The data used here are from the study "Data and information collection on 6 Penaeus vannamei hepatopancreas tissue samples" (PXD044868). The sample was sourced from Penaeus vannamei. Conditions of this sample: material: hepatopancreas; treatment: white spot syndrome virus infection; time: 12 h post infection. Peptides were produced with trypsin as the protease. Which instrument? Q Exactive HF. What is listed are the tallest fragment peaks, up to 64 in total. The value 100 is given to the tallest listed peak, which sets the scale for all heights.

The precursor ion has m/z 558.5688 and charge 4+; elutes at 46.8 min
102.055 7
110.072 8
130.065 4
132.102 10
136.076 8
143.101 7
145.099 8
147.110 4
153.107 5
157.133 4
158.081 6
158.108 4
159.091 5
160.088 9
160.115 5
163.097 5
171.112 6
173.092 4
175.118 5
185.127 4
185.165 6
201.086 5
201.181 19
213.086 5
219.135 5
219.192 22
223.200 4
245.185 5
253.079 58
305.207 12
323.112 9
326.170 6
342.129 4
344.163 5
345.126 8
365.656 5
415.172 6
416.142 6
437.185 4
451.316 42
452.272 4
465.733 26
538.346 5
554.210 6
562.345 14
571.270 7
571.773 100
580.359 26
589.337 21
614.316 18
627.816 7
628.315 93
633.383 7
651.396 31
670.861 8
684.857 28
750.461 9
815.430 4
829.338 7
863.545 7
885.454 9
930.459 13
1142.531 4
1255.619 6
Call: (+304.21)-FHPEDPDLLLVAEK(+304.21)
Assignment confidence: almost certain
Alternative assignments: none
Molecular formula: C89[13C]14H163N23[15N]2O29 | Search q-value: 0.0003 | Order not fixed by the main ion series: F1-H2, P3-E4, P6-D7
Assigned peaks: imm E 102.055, imm H 110.072, int(VA) 171.112, int(AE-CO) 173.092, int(AE) 201.086, int(DP) 213.086, int(PDL) 326.170, int(PED) 342.129, y1 451.316, b5++ 465.733, int(PEDPD) 554.210, y2-H2O 562.345, b7++ 571.773, y2 580.359, b2 589.337, b8++ 628.315, y3-H2O 633.383, y3 651.396, b9++ 684.857, y4 750.461, b4 815.430, y5 863.545, b5 930.459, b7 1142.531, b8 1255.619